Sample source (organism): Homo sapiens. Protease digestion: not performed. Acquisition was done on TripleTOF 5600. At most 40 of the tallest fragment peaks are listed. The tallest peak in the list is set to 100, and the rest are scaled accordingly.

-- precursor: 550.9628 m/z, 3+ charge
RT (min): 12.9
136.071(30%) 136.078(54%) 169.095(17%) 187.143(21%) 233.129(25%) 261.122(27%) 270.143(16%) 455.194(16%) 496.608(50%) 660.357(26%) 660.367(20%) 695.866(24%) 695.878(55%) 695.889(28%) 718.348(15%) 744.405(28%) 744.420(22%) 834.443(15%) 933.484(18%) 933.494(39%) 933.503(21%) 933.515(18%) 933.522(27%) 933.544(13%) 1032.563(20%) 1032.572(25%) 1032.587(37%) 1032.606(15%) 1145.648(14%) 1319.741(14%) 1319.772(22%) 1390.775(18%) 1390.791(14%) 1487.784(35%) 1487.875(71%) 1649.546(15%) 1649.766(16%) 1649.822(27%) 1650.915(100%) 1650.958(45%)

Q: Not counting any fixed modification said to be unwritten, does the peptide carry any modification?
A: No, none to report.

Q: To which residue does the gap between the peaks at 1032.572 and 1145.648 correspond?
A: A gap of 113.076 fits leucine or isoleucine (L/I), residue mass 113.084.

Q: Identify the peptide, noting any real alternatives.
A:
#1 YPASSLVVVRSKTED (99%)

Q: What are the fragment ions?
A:
mz,ion
136.078,immonium Y
233.129,a2
261.122,b2
496.608,y14^3
660.357,y12^2
695.878,y13^2
718.348,y6-17
744.405,y14^2
834.443,y7
933.503,y8
1032.572,y9
1145.648,y10
1319.741,y12
1390.775,y13
1487.784,y14